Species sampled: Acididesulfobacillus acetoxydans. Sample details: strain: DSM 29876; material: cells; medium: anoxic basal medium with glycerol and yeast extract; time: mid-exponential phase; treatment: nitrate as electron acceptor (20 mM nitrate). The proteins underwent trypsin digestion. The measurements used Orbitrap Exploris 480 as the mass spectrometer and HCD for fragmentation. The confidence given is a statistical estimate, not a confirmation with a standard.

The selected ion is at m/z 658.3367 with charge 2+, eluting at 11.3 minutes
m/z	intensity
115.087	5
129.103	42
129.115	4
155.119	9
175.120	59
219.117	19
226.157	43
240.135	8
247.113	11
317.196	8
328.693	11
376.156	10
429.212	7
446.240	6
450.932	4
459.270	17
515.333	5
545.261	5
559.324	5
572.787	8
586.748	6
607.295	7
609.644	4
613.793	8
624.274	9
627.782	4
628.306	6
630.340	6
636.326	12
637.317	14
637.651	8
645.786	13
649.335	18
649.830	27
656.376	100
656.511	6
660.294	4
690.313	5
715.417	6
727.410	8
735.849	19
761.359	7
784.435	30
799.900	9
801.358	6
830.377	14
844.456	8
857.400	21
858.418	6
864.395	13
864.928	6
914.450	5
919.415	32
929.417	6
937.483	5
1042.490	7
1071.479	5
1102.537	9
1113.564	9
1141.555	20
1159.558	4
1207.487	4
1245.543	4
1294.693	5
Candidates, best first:
* GREEEAEQIVR	0.99
Intensity explained: 21% | Taxon: Acididesulfobacillus acetoxydans | Measured neutral mass: 1314.659 Da | Residues whose order the peaks leave open: G1-R2, A6-E7, Q8-I9
Peak identities:
115.087	5	unassigned
129.103	42	unassigned
129.115	4	Imm-R
155.119	9	unassigned
175.120	59	y1
219.117	19	unassigned
226.157	43	unassigned
240.135	8	unassigned
247.113	11	unassigned
317.196	8	unassigned
328.693	11	unassigned
376.156	10	unassigned
429.212	7	unassigned
446.240	6	unassigned
450.932	4	unassigned
459.270	17	unassigned
515.333	5	y4
545.261	5	unassigned
559.324	5	unassigned
572.787	8	unassigned
586.748	6	unassigned
607.295	7	unassigned
609.644	4	unassigned
613.793	8	unassigned
624.274	9	unassigned
627.782	4	unassigned
628.306	6	unassigned
630.340	6	unassigned
636.326	12	unassigned
637.317	14	unassigned
637.651	8	unassigned
645.786	13	unassigned
649.335	18	parent-18^2
649.830	27	parent-17^2
656.376	100	unassigned
656.511	6	unassigned
660.294	4	unassigned
690.313	5	unassigned
715.417	6	y6
727.410	8	unassigned
735.849	19	unassigned
761.359	7	unassigned
784.435	30	unassigned
799.900	9	unassigned
801.358	6	unassigned
830.377	14	unassigned
844.456	8	y7
857.400	21	unassigned
858.418	6	unassigned
864.395	13	unassigned
864.928	6	unassigned
914.450	5	unassigned
919.415	32	unassigned
929.417	6	unassigned
937.483	5	unassigned
1042.490	7	b9
1071.479	5	unassigned
1102.537	9	y9
1113.564	9	a10
1141.555	20	b10
1159.558	4	unassigned
1207.487	4	unassigned
1245.543	4	unassigned
1294.693	5	unassigned